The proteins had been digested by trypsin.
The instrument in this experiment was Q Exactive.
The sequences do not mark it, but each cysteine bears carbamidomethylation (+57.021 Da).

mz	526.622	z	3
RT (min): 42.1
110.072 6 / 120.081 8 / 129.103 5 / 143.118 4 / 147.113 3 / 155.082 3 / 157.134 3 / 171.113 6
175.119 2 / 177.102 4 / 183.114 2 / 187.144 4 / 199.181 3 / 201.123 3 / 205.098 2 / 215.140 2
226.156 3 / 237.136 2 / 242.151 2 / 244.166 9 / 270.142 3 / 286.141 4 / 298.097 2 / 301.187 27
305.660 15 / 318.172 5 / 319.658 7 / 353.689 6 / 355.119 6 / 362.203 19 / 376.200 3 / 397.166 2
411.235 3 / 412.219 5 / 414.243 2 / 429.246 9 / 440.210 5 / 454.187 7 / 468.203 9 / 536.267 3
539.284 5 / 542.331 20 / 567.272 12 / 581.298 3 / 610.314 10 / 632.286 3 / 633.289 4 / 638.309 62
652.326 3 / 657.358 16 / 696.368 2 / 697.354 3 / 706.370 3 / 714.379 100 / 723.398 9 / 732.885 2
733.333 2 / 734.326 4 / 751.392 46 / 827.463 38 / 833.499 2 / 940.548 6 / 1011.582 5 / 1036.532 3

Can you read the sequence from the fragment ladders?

Precursor m/z 526.622, charge 3+, neutral mass 1576.844 Da.

The y series is read from the C-terminus and starts from water plus a proton (19.018):
y1 147.113: +128.095 = K
y2 244.166: +97.053 = P
y3 301.187: +57.021 = G
y4 429.246: +128.059 = Q
y5 542.331: +113.085 = L/I
y6 657.358: +115.027 = D
y7 714.379: +57.021 = G
y8 827.463: +113.084 = L/I
y9 940.548: +113.085 = L/I
y10 1011.582: +71.034 = A
How far from the last y ion to MH+? 566.27 = a gap that this step does not resolve

Reading from the N-terminal end, the b series starts at a proton (1.007):
b2 171.113: +170.106 = tentatively A + V, or G + L/I, order unknown
b4 468.203: +297.090 = tentatively C(+57.02) + H, order unknown
b5 567.272: +99.069 = V
b6 638.309: +71.037 = A
b7 751.392: +113.083 = L/I
b ion 1036.532: +285.140 = tentatively E + R, or V + W, order unknown

Result: <gap 170.106><gap 297.090>VALLGDLQGPK, incomplete where a mass is shown. L = Leu or Ile.

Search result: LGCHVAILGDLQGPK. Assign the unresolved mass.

The gap of 170.106 is LG, calculated 170.106.
The gap of 297.090 is C[+57.0215]H, calculated 297.090.
The whole peptide comes to 1576.840 Da, against 1576.844 measured.

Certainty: high
Fragment matches: y1 at 147.113; y2 at 244.166; y3 at 301.187; y4 at 429.246; y5 at 542.331; y6 at 657.358; y7 at 714.379; y8 at 827.463; y9 at 940.548; y10 at 1011.582; y14^2+ at 732.885; b2 at 171.113; b4 at 468.203; b5 at 567.272; b6 at 638.309; b6^2+ at 319.658; b7 at 751.392; b7^2+ at 376.200; b10 at 1036.532; y1-H2O at 129.103; y2-H2O at 226.156; y4-H2O at 411.235; y4-NH3 at 412.219; y7-H2O at 696.368; y7-NH3 at 697.354; a2 at 143.118; a4 at 440.210; a5 at 539.284; a6 at 610.314; a7 at 723.398; GP internal at 155.082; HV internal at 237.136; LQ internal at 242.151; LGD internal at 286.141; CH internal at 298.097; GCH internal at 355.119; CHV internal at 397.166; GCHV internal at 454.187; imm. H at 110.072